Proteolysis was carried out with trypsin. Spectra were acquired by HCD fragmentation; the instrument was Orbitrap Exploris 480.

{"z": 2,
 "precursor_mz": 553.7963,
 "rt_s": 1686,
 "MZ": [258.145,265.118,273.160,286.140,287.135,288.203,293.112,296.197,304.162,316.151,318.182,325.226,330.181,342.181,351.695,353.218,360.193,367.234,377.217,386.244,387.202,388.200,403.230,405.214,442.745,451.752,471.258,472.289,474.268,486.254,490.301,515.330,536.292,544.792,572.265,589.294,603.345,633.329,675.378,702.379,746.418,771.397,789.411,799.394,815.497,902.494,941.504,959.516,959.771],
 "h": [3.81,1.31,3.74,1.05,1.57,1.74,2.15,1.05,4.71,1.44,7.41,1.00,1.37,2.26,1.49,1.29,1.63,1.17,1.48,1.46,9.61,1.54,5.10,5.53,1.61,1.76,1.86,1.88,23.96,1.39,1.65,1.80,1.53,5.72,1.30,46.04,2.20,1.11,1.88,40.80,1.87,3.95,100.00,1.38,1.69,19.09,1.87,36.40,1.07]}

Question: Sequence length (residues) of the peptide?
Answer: Peptide length = 10 residues.

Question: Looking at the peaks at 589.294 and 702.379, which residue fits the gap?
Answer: The step is 113.085; leucine or isoleucine (L/I) has residue mass 113.084 and matches it.

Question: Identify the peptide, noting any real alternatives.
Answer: FGLSLDAVER
Estimated probability: 0.99
Alternative assignments: n/a

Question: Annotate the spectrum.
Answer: 789.411 y7, 589.294 y5, 702.379 y6, 959.516 y9, 474.268 y4, 902.494 y8, 387.202 b4-18, 318.182 b3, 544.792 precursor-18(2+), 405.214 b4, 403.230 y3, 304.162 y2, 771.397 y7-18, 258.145 internal GLS, 941.504 y9-18, 471.258 y9-18(2+), 451.752 y8(2+), 442.745 y8-18(2+), 287.135 y2-17, 351.695 y6(2+), 377.217 a4, 316.151 internal SLD, 572.265 y5-17, 633.329 b6, 286.140 internal DAV

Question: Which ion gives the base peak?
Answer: The ion observed at m/z 789.411 is y7. It represents the last 7 residues (SLDAVER), charge 1+.

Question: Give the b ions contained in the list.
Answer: b3, b4 and b6.

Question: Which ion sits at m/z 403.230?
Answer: m/z 403.230 is identified as y3, representing the last 3 residues (VER), charge 1+.

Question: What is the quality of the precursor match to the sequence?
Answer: Using the theoretical m/z of 553.7957, one obtains an error of +1.1 ppm.